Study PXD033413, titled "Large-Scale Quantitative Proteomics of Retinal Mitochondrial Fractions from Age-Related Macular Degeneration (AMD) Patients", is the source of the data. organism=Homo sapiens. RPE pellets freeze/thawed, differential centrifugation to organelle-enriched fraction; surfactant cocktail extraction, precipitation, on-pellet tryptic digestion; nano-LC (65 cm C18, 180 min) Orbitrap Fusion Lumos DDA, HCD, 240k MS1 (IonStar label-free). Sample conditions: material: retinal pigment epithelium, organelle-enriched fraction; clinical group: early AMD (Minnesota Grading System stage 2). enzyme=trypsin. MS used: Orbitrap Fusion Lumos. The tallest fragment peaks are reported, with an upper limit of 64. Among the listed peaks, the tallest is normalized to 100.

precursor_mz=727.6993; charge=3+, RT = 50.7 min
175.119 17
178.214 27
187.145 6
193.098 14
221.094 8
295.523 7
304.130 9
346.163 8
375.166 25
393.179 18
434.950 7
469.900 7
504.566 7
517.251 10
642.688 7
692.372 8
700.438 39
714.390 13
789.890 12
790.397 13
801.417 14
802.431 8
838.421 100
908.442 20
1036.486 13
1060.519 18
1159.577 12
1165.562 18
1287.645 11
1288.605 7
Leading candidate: AGYTIPPGHQVC(cam)VSPTVNQR (confidence 90%)
PTMs: carbamidomethylation on C12; Elemental formula: C94H149N29O29S; Precursor error: -1.6 ppm; Explained intensity: 59%; Bonds covered: 9 of 19; Protein: Lanosterol 14-alpha demethylase (CYP51A1, Q16850); Location: 397-416; Species: Homo sapiens; Neutral mass: 2180.076 Da; Termini: one end was not made by the enzyme
Identified fragments: 838.421 y_15++, 375.166 b_4-H2O, 393.179 b_4, 1060.519 y_9, 175.119 y_1, 193.098 internal GY-CO, 801.417 y_7, 790.397 y_14++ M+1, 714.390 y_6, 1159.577 y_10, 789.890 y_14++, 1287.645 y_11, 517.251 internal PPGHQ, 221.094 internal GY